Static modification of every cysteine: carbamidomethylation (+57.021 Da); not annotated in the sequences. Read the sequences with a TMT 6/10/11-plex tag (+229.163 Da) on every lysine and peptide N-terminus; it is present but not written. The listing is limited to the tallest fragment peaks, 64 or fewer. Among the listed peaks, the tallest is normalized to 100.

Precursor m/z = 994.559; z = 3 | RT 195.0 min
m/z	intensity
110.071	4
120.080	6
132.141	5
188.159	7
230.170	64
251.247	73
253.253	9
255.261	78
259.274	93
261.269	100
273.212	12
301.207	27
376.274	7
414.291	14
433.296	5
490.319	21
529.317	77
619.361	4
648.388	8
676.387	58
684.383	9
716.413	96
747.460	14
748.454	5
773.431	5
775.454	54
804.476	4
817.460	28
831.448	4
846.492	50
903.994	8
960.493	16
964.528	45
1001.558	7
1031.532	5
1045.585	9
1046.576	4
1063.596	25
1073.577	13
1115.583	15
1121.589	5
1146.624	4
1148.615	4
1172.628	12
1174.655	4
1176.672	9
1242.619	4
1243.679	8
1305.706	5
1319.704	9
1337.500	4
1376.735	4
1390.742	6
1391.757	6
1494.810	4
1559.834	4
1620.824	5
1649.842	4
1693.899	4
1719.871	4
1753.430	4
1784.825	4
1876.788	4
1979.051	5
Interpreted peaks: 376.27: y1; 433.30: y2; 490.32: y3; 619.36: y4; 716.41: y5; 817.46: y6; 964.53: y7; 1063.60: y8; 1176.67: y9; 301.21: b1; 414.29: b2; 529.32: b3; 676.39: b4; 775.45: b5; 846.49: b6; 1115.58: b9; 1045.59: y8-H2O; 1046.58: y8-NH3; 273.21: a1; 648.39: a4; 747.46: a5; 684.38: internal PGN(deam)GK; 120.08: imm(F); 230.17: intact tag
Possible sequences:
1) ALDFVAPGN(deam)GKFELVFTPEGGK: 80%
2) none of these: 20%
Observed mass: 2980.655 Da

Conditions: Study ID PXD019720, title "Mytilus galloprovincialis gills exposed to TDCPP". This one is from Mytilus galloprovincialis. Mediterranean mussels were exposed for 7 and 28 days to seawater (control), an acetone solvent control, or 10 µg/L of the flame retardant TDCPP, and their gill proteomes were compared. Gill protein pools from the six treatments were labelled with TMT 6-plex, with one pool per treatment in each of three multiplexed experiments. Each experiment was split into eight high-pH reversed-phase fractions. Experimental condition: run type: fraction series; material: gills; mixed conditions: control, solvent control (acetone) and TDCPP 10 µg/L at 7 and 28 days; extract: high pH reversed-phase peptide fraction; fraction: fraction 6. Peptides were produced with trypsin as the protease. Run on LTQ Orbitrap Elite.